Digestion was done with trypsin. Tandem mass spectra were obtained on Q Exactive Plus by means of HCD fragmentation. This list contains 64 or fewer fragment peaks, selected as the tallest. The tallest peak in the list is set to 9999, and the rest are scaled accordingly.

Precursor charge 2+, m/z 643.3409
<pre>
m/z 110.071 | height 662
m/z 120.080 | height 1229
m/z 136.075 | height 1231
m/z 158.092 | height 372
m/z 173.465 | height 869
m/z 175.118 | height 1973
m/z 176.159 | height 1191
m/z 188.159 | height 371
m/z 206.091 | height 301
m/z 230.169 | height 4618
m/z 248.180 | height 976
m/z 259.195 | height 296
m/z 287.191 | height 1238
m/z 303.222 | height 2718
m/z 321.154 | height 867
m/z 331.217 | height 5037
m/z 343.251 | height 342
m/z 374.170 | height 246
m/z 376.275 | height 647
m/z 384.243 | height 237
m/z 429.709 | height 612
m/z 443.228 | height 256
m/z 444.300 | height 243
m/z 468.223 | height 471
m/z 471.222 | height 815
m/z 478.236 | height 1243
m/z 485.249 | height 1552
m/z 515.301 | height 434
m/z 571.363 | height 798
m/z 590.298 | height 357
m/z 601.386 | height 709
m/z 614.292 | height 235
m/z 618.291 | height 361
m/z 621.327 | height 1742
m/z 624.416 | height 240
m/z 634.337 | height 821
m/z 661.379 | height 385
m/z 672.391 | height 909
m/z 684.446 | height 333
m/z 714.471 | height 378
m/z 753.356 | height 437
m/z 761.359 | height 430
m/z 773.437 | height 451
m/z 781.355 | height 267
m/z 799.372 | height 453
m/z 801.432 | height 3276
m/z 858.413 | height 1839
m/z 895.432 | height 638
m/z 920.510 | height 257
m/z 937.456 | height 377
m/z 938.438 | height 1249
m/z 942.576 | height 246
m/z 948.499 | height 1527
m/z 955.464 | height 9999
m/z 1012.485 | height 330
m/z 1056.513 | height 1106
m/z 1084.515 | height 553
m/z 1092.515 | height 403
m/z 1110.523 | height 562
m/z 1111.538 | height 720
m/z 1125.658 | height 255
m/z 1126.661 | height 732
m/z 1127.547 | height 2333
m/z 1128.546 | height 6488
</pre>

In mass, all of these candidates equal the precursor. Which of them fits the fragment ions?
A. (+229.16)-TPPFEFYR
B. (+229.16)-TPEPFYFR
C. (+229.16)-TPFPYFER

A; (+229.16)-TPPFEFYR.

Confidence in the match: 99%
Fragment assignments: 120.080 imm F, 136.075 imm Y, 158.092 y1-NH3, 175.118 y1, 230.169 cleaved tag, 303.222 a1, 321.154 y2-NH3, 331.217 b1, 374.170 internal PFE, 429.709 y6^2, 468.223 y3-NH3, 471.222 internal PPFE, 478.236 y7^2, 485.249 y3, 614.292 y4, 618.291 internal PPFEF, 634.337 parent-H2O^2, 672.391 b4, 761.359 y5, 773.437 a5, 781.355 internal PPFEFY, 801.432 b5, 858.413 y6, 920.510 a6, 937.456 y7-H2O, 938.438 y7-NH3, 948.499 b6, 955.464 y7